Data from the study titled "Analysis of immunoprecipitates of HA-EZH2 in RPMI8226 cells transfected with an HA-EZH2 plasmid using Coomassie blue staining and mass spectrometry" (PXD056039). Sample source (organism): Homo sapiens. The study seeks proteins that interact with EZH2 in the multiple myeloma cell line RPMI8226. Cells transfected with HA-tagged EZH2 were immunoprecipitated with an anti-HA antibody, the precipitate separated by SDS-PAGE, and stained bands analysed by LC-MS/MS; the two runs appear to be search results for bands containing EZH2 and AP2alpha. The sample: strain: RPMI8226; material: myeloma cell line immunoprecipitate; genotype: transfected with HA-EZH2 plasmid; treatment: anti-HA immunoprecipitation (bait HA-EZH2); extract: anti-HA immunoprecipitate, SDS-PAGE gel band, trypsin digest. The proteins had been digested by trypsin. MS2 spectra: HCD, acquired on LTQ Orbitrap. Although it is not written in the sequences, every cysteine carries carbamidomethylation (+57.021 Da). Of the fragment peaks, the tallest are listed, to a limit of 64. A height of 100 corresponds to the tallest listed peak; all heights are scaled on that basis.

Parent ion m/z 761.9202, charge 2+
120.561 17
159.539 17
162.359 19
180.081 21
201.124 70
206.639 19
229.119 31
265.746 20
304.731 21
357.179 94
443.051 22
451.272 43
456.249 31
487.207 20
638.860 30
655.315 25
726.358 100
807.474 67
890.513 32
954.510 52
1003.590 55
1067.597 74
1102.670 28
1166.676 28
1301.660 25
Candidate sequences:
1. DIQVLM(ox)GSLVYLR: 99%
Molecular formula: C68H115N17O20S; Precursor error: +2.2 ppm; Intensity explained: 60%; Bond coverage: 6 of 12; Measured neutral mass: 1521.826 Da; Order not shown by the fragments: D1-I2, G7-V10, Y11-R13
Matched peaks:
357.179 b3
1067.597 y9
201.124 a2
807.474 y7
954.510 y8
451.272 y3
890.513 y8-64
456.249 b4
229.119 b2
638.860 y11-18(2+)
1102.670 y10-64
1166.676 y10